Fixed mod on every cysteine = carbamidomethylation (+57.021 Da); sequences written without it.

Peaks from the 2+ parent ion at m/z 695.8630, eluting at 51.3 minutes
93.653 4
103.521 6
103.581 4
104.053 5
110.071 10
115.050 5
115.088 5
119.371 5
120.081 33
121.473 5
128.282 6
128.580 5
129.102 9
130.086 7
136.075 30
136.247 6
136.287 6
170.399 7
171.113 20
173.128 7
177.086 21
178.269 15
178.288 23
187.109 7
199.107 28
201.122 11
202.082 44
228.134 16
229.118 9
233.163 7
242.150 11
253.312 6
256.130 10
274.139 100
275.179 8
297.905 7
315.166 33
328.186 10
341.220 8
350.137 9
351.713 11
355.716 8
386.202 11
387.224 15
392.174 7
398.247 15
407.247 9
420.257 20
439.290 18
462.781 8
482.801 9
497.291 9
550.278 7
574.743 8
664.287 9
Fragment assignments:
- 274.14: y3
- 202.08: b2
- 315.17: b3
- 136.08: imm Y
- 177.09: y2
- 387.22: y4
- 386.20: b4
- 256.13: y3-H2O
- 328.19: internal DIV
- 664.29: b6
- 350.14: internal AYD
- 341.22: internal IVQ
Candidate: SNLAYDIVQLPTG 0.99
Modifications: none
Chemical formula: C62H99N15O21
Precursor error: -1.8 ppm
Matched intensity: 41%
Bonds covered: 7 of 12
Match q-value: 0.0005
Source protein: Heat shock 70 kDa protein 4 (HSPA4, P34932)
Residues: 85-97
Species: Homo sapiens
Neutral mass: 1389.711 Da

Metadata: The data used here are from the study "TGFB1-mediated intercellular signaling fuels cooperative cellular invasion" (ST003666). The sample was taken from Homo sapiens. Recorded for this sample: material: conditioned medium; strain: follower subpopulation. Digestion enzyme: trypsin. Instrument = Thermo Orbitrap Fusion Lumos Tribrid; fragmentation = HCD.